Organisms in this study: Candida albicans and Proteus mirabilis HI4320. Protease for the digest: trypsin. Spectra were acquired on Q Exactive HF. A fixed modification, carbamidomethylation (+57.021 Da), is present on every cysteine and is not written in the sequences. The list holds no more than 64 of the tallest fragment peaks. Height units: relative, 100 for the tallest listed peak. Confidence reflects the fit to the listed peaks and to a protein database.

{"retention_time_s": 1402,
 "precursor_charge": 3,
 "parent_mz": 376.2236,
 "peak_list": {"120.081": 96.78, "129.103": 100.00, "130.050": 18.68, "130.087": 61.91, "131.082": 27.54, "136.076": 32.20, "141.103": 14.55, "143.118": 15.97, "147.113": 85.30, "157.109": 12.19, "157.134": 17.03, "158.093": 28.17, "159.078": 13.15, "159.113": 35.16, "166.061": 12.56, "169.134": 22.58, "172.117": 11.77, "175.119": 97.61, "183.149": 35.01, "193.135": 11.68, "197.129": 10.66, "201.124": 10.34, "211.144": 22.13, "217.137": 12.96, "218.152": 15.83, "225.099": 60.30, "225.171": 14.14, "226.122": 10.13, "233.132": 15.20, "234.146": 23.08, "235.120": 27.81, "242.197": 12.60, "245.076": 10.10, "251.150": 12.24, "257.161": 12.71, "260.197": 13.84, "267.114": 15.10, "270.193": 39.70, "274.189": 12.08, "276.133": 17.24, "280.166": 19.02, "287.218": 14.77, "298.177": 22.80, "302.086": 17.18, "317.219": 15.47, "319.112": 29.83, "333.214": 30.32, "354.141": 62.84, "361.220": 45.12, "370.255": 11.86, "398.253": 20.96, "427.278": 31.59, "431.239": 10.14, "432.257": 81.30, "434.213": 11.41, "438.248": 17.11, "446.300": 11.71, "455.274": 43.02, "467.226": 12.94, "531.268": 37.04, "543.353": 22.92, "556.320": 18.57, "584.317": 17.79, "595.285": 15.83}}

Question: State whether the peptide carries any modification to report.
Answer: Negative.

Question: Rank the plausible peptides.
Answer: {"RLQGEPISVK": "very strong"}

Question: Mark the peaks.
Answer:
ion	m/z
y1-H2O	129.103
y1-NH3	130.087
y1	147.113
a2	242.197
b2	270.193
int(PIS-H2O)	280.166
int(PIS)	298.177
y3	333.214
a3	370.255
b3	398.253
a4	427.278
b4-NH3	438.248
y4	446.300
b4	455.274
y5	543.353
a5	556.320
b5	584.317